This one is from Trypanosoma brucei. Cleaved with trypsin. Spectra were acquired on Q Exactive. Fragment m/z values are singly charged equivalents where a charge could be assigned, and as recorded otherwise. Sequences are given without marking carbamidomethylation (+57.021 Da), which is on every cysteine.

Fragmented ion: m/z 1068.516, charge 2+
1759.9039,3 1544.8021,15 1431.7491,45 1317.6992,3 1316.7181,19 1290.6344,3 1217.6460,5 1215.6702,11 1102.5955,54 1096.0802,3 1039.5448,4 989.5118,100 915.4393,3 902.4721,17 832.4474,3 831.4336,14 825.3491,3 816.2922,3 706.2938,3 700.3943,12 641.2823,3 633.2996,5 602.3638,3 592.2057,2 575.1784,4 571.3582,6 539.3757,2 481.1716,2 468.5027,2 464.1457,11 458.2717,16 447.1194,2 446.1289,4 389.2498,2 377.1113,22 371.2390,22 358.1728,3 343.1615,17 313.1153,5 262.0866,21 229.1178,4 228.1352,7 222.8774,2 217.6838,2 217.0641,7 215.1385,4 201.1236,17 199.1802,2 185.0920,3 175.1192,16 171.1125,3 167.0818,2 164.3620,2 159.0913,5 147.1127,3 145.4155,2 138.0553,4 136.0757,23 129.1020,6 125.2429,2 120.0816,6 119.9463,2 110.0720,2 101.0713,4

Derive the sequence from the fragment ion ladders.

Neutral mass 2135.017 Da (precursor m/z 1068.516, 2+).

y ions, from the C-terminus, starting at water plus a proton (19.018):
y1 175.1192: +156.1014 = R
y3 371.2390: +196.1198 = a gap that could be P + V
y4 458.2717: +87.0327 = S
y5 571.3582: +113.0865 = L/I
y6 700.3943: +129.0361 = E
y7 831.4336: +131.0393 = M
y8 902.4721: +71.0385 = A
y9 989.5118: +87.0397 = S
y10 1102.5955: +113.0837 = L/I
y11 1215.6702: +113.0747 = L/I
y12 1316.7181: +101.0479 = T
y13 1431.7491: +115.0310 = D
y? 1759.9039: +328.1548 = unidentified residues
Last y -> MH+ (whole peptide): 376.12 = unidentified residues

b series (read from the N-terminus; start 1.007, a proton):
b2 262.0866: +261.0793 = a gap that could be C(+57.02) + T, or M(+15.99) + N
b3 377.1113: +115.0247 = D
b4 464.1457: +87.0344 = S
b5 592.2057: +128.0600 = Q

Given the precursor mass, the b ion at 592.2057 and the y ion at 1431.7491 break bonds that are 113.08 apart: L/I

From these steps alone: <gap 261.0793>DSQLDTLLSAMELS<gap 196.1198>R. Each L may be isoleucine.

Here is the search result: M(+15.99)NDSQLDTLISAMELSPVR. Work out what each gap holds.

M(+15.99)N accounts for the 261.0793 gap (calc. 261.078).
PV accounts for the 196.1198 gap (calc. 196.121).
Calculated mass 2135.024 Da; observed 2135.017 Da.

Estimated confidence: 99%
Fragment assignments: 101.07 imm(Q), 167.08 SP-H2O internal, 175.12 y1, 185.09 SP internal, 201.12 IS internal, 215.14 TL internal, 229.12 LD internal, 262.09 b2, 313.12 b3-CH4SO, 371.24 y3, 377.11 b3, 446.13 b4-H2O, 447.12 b4-NH3, 458.27 y4, 464.15 b4, 571.36 y5, 575.18 b5-NH3, 592.21 b5, 700.39 y6, 831.43 y7, 902.47 y8, 989.51 y9, 1102.60 y10, 1215.67 y11, 1316.72 y12, 1431.75 y13, 1759.90 y16